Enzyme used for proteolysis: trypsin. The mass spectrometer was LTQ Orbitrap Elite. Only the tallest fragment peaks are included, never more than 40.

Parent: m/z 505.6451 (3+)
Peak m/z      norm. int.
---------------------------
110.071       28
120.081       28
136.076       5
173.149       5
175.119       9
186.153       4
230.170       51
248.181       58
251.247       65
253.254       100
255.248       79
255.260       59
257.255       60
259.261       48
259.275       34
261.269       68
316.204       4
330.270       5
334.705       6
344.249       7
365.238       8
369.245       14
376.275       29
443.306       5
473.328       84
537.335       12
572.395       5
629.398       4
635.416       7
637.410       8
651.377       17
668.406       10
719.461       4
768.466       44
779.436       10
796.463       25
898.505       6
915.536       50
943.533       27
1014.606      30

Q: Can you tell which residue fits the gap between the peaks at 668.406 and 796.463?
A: The spacing of 128.057 matches glutamine (Q), whose residue mass is 128.059.

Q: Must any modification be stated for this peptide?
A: Yes. Reportable: a TMT 6/10/11-plex tag on the N-terminus and a TMT 6/10/11-plex tag on K9.

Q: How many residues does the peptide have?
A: The peptide has 9 residues.

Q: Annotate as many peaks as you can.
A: 120.081: immonium F | 230.170: cleaved tag | 334.705: b4++ | 376.275: y1+ | 473.328: y2+ | 537.335: b3-NH3+ | 572.395: y3+ | 651.377: b4-NH3+ | 668.406: b4+ | 719.461: y4+ | 768.466: a5+ | 779.436: b5-NH3+ | 796.463: b5+ | 915.536: a6+ | 943.533: b6+

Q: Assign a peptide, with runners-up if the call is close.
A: [+229.1629]-RPANQFVPK[+229.1629]
Certainty: good, 90%